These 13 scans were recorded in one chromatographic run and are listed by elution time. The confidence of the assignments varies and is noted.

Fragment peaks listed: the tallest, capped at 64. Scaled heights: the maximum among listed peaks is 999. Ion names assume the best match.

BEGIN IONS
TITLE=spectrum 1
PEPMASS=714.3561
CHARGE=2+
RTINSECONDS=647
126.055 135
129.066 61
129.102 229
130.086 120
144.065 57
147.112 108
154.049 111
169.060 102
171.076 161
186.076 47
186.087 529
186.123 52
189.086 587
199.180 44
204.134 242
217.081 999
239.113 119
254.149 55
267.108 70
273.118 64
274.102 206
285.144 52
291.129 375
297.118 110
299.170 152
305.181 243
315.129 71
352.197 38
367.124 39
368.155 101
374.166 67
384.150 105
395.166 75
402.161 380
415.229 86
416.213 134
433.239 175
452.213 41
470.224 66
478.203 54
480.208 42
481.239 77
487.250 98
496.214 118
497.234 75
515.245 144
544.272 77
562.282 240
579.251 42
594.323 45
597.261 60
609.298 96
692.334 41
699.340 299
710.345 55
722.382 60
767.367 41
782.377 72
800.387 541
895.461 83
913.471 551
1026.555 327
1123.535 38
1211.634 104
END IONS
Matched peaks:
* 129.10 = y1-H2O
* 130.09 = y1-NH3
* 147.11 = y1
* 186.09 = internal GQ
* 186.12 = y2-H2O
* 189.09 = a2
* 204.13 = y2
* 217.08 = b2
* 239.11 = internal TH
* 267.11 = internal HE
* 274.10 = b3
* 297.12 = internal EGQ-H2O
* 299.17 = internal GQI
* 305.18 = y3
* 315.13 = internal EGQ
* 352.20 = internal ITH
* 368.16 = internal THE
* 374.17 = a4
* 384.15 = b4-H2O
* 395.17 = internal HEQ
* 402.16 = b4
* 415.23 = y4-H2O
* 416.21 = y4-NH3
* 433.24 = y4
* 481.24 = internal ITHE
* 487.25 = a5
* 496.21 = internal THEQ
* 497.23 = b5-H2O
* 515.25 = b5
* 544.27 = y5-H2O
* 562.28 = y5
* 699.34 = y6
* 782.38 = y7-H2O
* 800.39 = y7
* 895.46 = y8-H2O
* 913.47 = y8
* 1026.56 = y9
* 1123.54 = b10
* 1211.63 = y11
Rank 1: SEGQIITHEQTGK
Reliability: very high
Not ruled out: none found
Chemical formula: C59H98N18O23
Theoretical neutral mass: 1426.7052 Da
Error: -5.3 ppm
Matched intensity: 80%
Bond coverage: 11 of 12

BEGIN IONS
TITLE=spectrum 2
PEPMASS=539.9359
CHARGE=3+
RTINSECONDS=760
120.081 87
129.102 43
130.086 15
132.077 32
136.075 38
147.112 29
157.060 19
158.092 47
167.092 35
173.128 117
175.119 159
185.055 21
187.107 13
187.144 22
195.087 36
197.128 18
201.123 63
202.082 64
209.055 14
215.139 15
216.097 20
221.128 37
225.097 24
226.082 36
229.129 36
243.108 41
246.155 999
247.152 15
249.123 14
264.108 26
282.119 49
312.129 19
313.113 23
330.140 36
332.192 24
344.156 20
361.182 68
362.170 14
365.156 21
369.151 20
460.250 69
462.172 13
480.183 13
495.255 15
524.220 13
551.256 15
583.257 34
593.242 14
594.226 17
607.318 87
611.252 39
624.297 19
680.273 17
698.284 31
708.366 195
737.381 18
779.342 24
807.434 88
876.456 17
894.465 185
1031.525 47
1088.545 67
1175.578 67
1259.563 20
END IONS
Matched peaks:
* 120.08 = Imm-F
* 158.09 = y1-NH3
* 167.09 = internal GH-CO
* 173.13 = a2
* 175.12 = y1
* 187.11 = internal SV
* 195.09 = internal GH
* 201.12 = b2
* 202.08 = internal SN
* 216.10 = internal QS
* 221.13 = internal TF-CO
* 225.10 = internal HS
* 229.13 = y2-NH3
* 243.11 = internal NQ
* 246.16 = y2
* 249.12 = internal TF
* 264.11 = internal SGH-H2O
* 282.12 = internal SGH
* 312.13 = internal SNQ-H2O
* 330.14 = internal SNQ
* 344.16 = y3-NH3
* 361.18 = y3
* 362.17 = internal FVD
* 369.15 = internal SGHS
* 460.25 = y4
* 607.32 = y5
* 708.37 = y6
* 807.43 = y7
* 876.46 = y8-H2O
* 894.47 = y8
* 1031.53 = y9
* 1088.55 = y10
* 1175.58 = y11
Rank 1: ISNQSGHSVTFVDAR
Reliability: very high
Not ruled out: none found
Chemical formula: C68H108N22O24
Theoretical neutral mass: 1616.7907 Da
Error: -3.0 ppm
Matched intensity: 81%
Bond coverage: 12 of 14

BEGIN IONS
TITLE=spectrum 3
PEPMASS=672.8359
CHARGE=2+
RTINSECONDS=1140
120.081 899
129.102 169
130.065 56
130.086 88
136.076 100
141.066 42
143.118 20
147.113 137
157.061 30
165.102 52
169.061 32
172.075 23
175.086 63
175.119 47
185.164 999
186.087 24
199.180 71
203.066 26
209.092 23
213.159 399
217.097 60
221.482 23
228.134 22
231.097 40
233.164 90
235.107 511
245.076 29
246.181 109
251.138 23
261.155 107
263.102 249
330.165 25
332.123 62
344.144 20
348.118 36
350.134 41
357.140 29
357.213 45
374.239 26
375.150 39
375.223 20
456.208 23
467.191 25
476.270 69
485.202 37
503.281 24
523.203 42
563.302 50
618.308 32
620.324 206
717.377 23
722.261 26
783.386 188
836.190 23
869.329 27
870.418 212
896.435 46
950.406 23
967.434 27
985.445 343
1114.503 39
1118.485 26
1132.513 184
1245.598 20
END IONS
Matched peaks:
* 120.08 = Imm-F
* 129.10 = y1-H2O
* 130.09 = y1-NH3
* 136.08 = Imm-Y
* 147.11 = y1
* 185.16 = a2
* 203.07 = internal N(deam)S
* 213.16 = b2
* 231.10 = internal TE
* 235.11 = internal FN(deam)-CO
* 246.18 = y2
* 263.10 = internal FN(deam)
* 330.17 = internal TEV
* 332.12 = internal FN(deam)S-H2O
* 350.13 = internal FN(deam)S
* 357.21 = y3-H2O
* 375.15 = internal GSTE
* 375.22 = y3
* 476.27 = y4
* 563.30 = y5
* 620.32 = y6
* 783.39 = y7
* 870.42 = y8
* 967.43 = y9-H2O
* 985.45 = y9
* 1114.50 = y10-H2O
* 1132.51 = y10
* 1245.60 = y11
Rank 1: VLFN(deam)SYGSTEVK
Reliability: very high
Not ruled out: none found
Chemical formula: C61H93N13O21
Theoretical neutral mass: 1343.6609 Da
Error: -2.7 ppm
Matched intensity: 80%
Bond coverage: 11 of 11

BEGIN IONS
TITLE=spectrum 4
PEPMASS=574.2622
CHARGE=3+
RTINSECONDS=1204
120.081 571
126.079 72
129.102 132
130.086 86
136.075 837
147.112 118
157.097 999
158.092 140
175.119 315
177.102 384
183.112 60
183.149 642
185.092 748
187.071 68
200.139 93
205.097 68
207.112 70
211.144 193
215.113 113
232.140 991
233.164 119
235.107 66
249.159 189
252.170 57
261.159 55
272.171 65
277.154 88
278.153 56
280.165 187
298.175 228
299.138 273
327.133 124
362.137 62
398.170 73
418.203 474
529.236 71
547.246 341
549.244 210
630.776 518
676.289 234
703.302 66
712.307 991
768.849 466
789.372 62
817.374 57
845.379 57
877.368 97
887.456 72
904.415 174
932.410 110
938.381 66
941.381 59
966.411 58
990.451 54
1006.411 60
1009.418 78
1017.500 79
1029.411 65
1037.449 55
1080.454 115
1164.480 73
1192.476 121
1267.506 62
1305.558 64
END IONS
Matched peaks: no ion series assigned
Rank 1: none found

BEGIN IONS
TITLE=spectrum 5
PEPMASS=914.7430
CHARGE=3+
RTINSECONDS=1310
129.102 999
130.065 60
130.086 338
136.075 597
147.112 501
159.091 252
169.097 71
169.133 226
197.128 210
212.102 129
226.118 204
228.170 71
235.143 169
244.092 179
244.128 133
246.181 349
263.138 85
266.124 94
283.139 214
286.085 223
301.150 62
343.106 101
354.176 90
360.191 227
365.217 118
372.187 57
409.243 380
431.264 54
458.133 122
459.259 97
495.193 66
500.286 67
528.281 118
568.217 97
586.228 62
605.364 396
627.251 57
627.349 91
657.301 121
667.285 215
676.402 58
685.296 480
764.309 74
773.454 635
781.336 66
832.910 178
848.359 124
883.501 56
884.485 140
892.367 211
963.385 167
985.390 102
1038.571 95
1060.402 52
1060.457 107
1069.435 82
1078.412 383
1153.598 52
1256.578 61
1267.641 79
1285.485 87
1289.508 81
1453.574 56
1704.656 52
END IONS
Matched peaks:
* 129.10 = y1-H2O
* 130.09 = y1-NH3
* 136.08 = Imm-Y
* 147.11 = y1
* 159.09 = Imm-W
* 169.10 = internal PA
* 169.13 = internal PV-CO
* 197.13 = internal PV
* 212.10 = internal PN
* 226.12 = internal QP
* 228.17 = y2-H2O
* 235.14 = internal VY-CO
* 244.09 = internal AGD
* 244.13 = internal DK
* 246.18 = y2
* 263.14 = internal VY
* 266.12 = internal HQ
* 286.09 = b3
* 301.15 = internal GDK
* 343.11 = b4
* 360.19 = internal PVY
* 365.22 = internal PAPV
* 372.19 = internal AGDK
* 409.24 = y3
* 458.13 = b5
* 459.26 = internal PVYV
* 495.19 = internal NDHQ
* 528.28 = internal PAPVY
* 568.22 = b6-H2O
* 586.23 = b6
* 605.36 = y5
* 627.25 = internal PNWND
* 627.35 = internal PAPVYV
* 657.30 = a7
* 667.29 = b7-H2O
* 676.40 = y6
* 685.30 = b7
* 764.31 = internal PNWNDH
* 773.45 = y7
* 832.91 = y14++
* 848.36 = b8
* 884.49 = y8-NH3
* 963.39 = b9
* 985.39 = b17++
* 1038.57 = y9
* 1060.40 = b10-H2O
* 1069.44 = b19++
* 1078.41 = b10
* 1153.60 = y10
* 1267.64 = y11
* 1289.51 = b12
* 1704.66 = b15
Rank 1: C(pyrocam)AAGDKVYDDPNWNDHQPAPVYVK
Reliability: moderate
Not ruled out: none found

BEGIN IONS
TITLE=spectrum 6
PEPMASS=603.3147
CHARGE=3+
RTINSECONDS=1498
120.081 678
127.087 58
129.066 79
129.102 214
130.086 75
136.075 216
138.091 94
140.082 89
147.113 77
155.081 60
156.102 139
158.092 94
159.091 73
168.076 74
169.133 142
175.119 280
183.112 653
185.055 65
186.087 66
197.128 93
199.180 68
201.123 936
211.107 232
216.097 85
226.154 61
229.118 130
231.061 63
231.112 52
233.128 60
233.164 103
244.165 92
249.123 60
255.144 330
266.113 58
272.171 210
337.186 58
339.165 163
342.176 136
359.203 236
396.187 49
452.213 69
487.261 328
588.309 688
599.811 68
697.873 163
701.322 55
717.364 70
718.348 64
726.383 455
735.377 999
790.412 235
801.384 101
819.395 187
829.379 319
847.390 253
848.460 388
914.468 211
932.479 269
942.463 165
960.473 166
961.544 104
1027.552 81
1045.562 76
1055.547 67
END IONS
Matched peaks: no ion series assigned
Rank 1: unidentified

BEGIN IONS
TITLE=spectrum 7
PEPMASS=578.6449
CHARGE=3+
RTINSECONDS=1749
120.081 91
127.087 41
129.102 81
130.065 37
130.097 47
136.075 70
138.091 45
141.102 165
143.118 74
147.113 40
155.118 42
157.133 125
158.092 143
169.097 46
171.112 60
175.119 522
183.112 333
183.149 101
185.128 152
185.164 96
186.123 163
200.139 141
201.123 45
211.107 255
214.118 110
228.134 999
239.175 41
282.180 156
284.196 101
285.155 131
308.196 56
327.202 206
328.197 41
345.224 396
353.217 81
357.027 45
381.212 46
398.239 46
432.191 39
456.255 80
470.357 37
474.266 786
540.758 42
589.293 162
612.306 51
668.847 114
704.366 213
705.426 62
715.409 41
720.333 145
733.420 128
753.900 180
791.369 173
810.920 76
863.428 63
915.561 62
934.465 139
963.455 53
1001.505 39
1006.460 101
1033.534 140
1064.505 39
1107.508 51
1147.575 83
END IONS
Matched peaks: no ion series assigned
Rank 1: no confident match

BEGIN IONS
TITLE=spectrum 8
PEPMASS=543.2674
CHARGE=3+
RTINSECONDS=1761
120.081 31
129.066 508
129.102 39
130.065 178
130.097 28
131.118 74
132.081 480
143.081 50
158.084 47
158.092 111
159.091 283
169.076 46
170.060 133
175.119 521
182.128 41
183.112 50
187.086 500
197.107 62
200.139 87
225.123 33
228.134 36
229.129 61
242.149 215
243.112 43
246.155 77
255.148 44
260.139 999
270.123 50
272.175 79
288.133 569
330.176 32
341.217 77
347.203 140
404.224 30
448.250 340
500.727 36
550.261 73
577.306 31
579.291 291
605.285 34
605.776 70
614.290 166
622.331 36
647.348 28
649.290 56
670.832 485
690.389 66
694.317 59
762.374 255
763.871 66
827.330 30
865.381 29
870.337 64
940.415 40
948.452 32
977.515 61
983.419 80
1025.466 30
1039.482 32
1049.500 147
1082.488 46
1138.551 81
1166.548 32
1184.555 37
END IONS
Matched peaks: no ion series assigned
Rank 1: unidentified

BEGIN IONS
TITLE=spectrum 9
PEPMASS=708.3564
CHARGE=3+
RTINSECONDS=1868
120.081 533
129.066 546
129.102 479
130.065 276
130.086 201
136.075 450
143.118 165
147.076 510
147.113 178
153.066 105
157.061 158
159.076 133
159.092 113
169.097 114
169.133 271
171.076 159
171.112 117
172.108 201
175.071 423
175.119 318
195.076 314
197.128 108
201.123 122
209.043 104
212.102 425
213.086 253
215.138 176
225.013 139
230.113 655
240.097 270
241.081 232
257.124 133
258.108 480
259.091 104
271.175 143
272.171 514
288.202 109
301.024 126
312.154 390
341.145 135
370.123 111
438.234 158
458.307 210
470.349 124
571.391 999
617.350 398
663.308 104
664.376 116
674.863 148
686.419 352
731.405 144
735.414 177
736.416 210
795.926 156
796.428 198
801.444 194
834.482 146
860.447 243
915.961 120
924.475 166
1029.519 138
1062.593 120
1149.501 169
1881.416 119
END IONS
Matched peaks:
* 136.08 = Imm-Y
* 147.08 = a2
* 157.06 = b2-H2O
* 172.11 = y1-NH3
* 175.07 = b2
* 258.11 = b3-H2O
* 271.18 = y2-NH3
* 288.20 = y2
* 458.31 = y4
* 571.39 = y5
* 617.35 = y10++
* 674.86 = y11++
* 686.42 = y6
* 731.41 = y12++
* 795.93 = y13++
* 796.43 = y13++ M+1
* 801.44 = y7
* 860.45 = y14++
* 915.96 = y15-NH3++
* 924.48 = y15++
* 1149.50 = b10-NH3
Rank 1: SSTQEELDYLRDDLGLVR(me)
Reliability: moderate
Not ruled out: none found

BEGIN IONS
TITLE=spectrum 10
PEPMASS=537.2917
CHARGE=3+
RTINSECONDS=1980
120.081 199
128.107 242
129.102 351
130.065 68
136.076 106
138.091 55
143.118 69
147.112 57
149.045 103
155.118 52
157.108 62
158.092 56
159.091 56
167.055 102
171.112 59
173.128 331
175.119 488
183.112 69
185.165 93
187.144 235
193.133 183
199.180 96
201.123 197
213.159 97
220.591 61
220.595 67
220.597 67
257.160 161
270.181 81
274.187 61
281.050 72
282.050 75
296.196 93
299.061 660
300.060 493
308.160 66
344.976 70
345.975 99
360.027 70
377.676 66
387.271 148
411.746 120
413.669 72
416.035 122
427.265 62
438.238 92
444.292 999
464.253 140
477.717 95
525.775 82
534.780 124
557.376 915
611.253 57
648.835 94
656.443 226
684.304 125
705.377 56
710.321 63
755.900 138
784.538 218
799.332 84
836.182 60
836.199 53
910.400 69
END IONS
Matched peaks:
* 143.12 = internal LG-CO
* 157.11 = y1-H2O
* 158.09 = y1-NH3
* 171.11 = internal LG
* 173.13 = a2
* 175.12 = y1
* 183.11 = b2-H2O
* 185.17 = internal VL-CO
* 201.12 = b2
* 213.16 = internal VL
* 257.16 = y2-NH3
* 270.18 = internal VLG
* 274.19 = y2
* 296.20 = b3-H2O
* 387.27 = y3
* 427.27 = y4-NH3
* 444.29 = y4
* 477.72 = b8++
* 525.78 = y9-H2O++
* 534.78 = y9++
* 557.38 = y5
* 648.84 = y11++
* 656.44 = y6
* 705.38 = y12++
* 755.90 = y13++
* 784.54 = y7
Rank 1: VTILDMDKVLGLVR with a calcium ion in place of two protons (+37.947 Da); the site is not settled
Reliability: high
Not ruled out: none found

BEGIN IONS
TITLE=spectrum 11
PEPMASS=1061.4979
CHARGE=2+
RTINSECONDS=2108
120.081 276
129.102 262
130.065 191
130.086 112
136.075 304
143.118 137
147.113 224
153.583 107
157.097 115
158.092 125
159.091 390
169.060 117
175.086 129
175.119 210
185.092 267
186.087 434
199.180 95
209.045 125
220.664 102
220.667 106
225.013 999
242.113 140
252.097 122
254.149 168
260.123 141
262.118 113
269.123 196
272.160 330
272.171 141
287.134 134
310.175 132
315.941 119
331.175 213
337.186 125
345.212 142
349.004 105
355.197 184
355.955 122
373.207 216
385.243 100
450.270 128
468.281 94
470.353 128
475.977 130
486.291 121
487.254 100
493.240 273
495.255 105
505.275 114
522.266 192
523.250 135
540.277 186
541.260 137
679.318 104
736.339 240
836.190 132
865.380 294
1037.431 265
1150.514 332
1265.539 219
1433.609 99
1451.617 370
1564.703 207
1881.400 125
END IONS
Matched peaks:
* 129.10 = y1-H2O
* 130.09 = y1-NH3
* 147.11 = y1
* 158.09 = a2
* 159.09 = Imm-W
* 169.06 = b2-NH3
* 186.09 = b2
* 242.11 = internal TTG-H2O
* 254.15 = internal TGL-H2O
* 260.12 = internal TTG
* 269.12 = b3-H2O
* 272.16 = internal TGL
* 287.13 = b3
* 331.18 = y2-H2O
* 373.21 = internal TTGL
* 385.24 = internal TGLI
* 493.24 = y4
* 540.28 = b6-H2O
* 541.26 = b6-NH3
* 679.32 = y5
* 736.34 = y6
* 865.38 = y7
* 1037.43 = y9
* 1150.51 = y10
* 1265.54 = y11
* 1433.61 = y12-H2O
* 1451.62 = y12
* 1564.70 = y13
Rank 1: GQTTGLIWDLGDEGWGSW(ox)K
Reliability: moderate
Not ruled out: none found

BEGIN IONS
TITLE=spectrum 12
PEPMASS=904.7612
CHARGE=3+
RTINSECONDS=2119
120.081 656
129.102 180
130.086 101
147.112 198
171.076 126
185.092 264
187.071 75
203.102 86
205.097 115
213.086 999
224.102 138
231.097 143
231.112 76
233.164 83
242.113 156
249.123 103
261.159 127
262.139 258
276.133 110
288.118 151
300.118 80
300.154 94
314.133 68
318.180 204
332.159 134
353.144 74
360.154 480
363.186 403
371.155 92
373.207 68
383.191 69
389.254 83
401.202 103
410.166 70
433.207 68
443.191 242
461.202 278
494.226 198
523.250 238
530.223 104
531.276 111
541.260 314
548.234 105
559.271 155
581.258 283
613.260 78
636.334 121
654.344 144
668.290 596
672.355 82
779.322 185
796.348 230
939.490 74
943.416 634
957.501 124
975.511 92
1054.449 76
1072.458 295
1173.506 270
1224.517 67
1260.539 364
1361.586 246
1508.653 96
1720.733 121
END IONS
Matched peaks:
* 120.08 = Imm-F
* 129.10 = y1-H2O
* 130.09 = y1-NH3
* 147.11 = y1
* 185.09 = internal TT-H2O
* 187.07 = internal EG
* 203.10 = internal TT
* 205.10 = internal FG
* 213.09 = internal TE-H2O
* 231.10 = internal TE
* 231.11 = internal FT-H2O
* 233.16 = internal IF-CO
* 242.11 = b3-H2O
* 249.12 = internal FT
* 261.16 = internal IF
* 262.14 = y2
* 276.13 = internal FQ
* 288.12 = internal TEG
* 300.15 = internal EGL
* 318.18 = internal IFG
* 363.19 = y3
* 371.16 = b4-H2O
* 401.20 = internal TEGL
* 494.23 = y4
* 531.28 = a6
* 541.26 = b6-H2O
* 559.27 = b6
* 581.26 = y5
* 654.34 = b7-H2O
* 668.29 = y6
* 672.36 = b7
* 779.32 = y7-NH3
* 796.35 = y7
* 943.42 = y8
* 957.50 = b10-H2O
* 975.51 = b10
* 1054.45 = y9-H2O
* 1072.46 = y9
* 1173.51 = y10
* 1260.54 = y11
* 1361.59 = y12
* 1508.65 = y13
Rank 1: GTTEGLIFGVP(ox)DFTSTEFQSSMTDK with an M+1 precursor
Reliability: high
Not ruled out: none found
Chemical formula: C118H179N27O44S
Theoretical neutral mass: 2710.2320 Da
Matched intensity: 76%
Bond coverage: 16 of 24

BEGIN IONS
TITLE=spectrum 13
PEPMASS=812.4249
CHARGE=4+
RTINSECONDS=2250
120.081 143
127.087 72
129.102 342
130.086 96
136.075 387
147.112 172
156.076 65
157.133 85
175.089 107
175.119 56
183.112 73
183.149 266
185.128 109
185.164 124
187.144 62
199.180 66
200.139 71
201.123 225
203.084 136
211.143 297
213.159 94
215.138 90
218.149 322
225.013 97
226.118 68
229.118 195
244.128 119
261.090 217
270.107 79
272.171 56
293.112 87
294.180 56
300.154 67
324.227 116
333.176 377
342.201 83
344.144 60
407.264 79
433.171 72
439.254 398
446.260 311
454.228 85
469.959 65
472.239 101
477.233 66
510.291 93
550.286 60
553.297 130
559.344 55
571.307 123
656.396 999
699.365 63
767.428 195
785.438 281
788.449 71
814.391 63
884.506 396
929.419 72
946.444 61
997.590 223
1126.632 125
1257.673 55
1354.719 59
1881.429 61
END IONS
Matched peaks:
* 129.10 = y1-H2O
* 130.09 = y1-NH3
* 136.08 = Imm-Y
* 147.11 = y1
* 157.13 = internal IA-CO
* 175.09 = internal AM-CO
* 183.15 = internal PI-CO
* 185.13 = internal IA
* 185.16 = internal IV-CO
* 187.14 = internal TI-CO
* 200.14 = y2-H2O
* 201.12 = a2
* 203.08 = internal AM
* 211.14 = internal PI
* 213.16 = internal IV
* 215.14 = internal TI
* 218.15 = y2
* 229.12 = b2
* 244.13 = internal DK
* 261.09 = internal ME
* 293.11 = internal YE
* 300.15 = internal IDA
* 324.23 = internal PII
* 333.18 = y3
* 342.20 = internal EIV
* 344.14 = b3
* 439.25 = internal IVEP
* 446.26 = y4
* 454.23 = b4-H2O
* 472.24 = b4
* 477.23 = internal ALYE
* 510.29 = internal PIIDA
* 553.30 = b5-H2O
* 559.34 = y5
* 571.31 = b5
* 656.40 = y6
* 699.37 = b6
* 767.43 = y7-H2O
* 785.44 = y7
* 814.39 = b7
* 884.51 = y8
* 929.42 = b8
* 997.59 = y9
* 1126.63 = y10
* 1257.67 = y11
* 1354.72 = b12
Rank 1: EVDKVQDDKIALYEGTIAMEIVEPIIDAK with an M+1 precursor
Reliability: very high
Not ruled out: none found
Chemical formula: C144H237N33O49S
Theoretical neutral mass: 3244.6789 Da
Matched intensity: 86%
Bond coverage: 19 of 28

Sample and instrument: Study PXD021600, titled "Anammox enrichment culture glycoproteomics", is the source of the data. Species listed for the study: Candidatus Kuenenia stuttgartensis and Candidatus Brocadia sapporoensis. Conditions of this sample: material: enrichment culture biomass. Cleaved with trypsin. Fragmentation was carried out by HCD, with Q Exactive as the instrument.